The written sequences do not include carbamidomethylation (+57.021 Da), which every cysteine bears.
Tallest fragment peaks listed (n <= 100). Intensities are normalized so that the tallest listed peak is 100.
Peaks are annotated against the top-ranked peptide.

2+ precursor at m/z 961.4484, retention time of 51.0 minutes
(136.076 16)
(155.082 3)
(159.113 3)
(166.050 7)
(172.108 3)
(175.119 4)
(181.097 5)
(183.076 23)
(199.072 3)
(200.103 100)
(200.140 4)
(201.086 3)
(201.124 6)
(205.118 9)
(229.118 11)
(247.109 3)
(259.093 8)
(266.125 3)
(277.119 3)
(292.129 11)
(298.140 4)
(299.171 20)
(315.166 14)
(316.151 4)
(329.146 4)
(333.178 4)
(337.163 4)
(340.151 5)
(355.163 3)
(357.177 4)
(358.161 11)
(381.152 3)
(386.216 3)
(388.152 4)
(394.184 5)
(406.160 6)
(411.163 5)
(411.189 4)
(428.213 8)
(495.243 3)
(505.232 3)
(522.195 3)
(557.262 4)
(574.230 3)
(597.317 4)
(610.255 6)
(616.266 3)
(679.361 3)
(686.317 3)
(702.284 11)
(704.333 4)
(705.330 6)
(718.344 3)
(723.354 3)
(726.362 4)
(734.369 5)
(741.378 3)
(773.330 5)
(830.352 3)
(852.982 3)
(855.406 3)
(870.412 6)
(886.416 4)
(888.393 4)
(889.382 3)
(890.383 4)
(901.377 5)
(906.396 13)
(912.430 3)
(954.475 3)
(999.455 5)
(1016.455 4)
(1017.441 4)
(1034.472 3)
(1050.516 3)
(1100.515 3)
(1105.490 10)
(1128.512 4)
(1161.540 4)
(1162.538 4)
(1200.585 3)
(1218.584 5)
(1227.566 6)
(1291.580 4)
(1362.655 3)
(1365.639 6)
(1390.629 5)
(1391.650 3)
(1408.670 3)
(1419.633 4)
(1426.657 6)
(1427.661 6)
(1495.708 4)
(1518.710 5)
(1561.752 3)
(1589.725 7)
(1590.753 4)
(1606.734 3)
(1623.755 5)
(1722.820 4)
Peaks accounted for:
136.076 → imm. Y
172.108 → a2
183.076 → b2-NH3
200.103 → b2
201.124 → internal VE-CO
205.118 → y2
229.118 → internal VE
259.093 → internal EE
266.125 → internal QH
277.119 → internal EF
292.129 → internal YQ
299.171 → b3
315.166 → y3-H2O
316.151 → y3-NH3
333.178 → y3
337.163 → internal AQH
340.151 → internal VEE-H2O
357.177 → internal QVE
358.161 → internal VEE
388.152 → internal EEF-H2O
394.184 → internal AQHG
406.160 → internal EEF
411.163 → internal HGSE
411.189 → b4-NH3
428.213 → b4
505.232 → internal VEEF
557.262 → b5
686.317 → b6-H2O
704.333 → b6
705.330 → b13-NH3(2+)
888.393 → y8-H2O
889.382 → y8-NH3
906.396 → y8
1016.455 → y9-H2O
1017.441 → y9-NH3
1034.472 → y9
1105.490 → y10
1200.585 → y11-H2O
1218.584 → y11
1365.639 → y12
1408.670 → b13-H2O
1426.657 → b13
1427.661 → b13 M+1
1589.725 → b14
1623.755 → y14
1722.820 → y15
Likeliest peptide: AQVEEFLAQHGSEYQSV, 99%
Mods: none; Calculated monoisotopic mass: 1920.8854 Da; Organism: Homo sapiens; Order not shown by the fragments: A1-Q2, H10-E13, S16-V17

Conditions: Sample from Homo sapiens. The sample: clinical group: histologically normal; time: adult; material: monocytes; extract: basic reversed-phase peptide fractionation; method: basic reversed-phase fractionation, LTQ Orbitrap Elite; fraction: 16. Peptides were fragmented with HCD.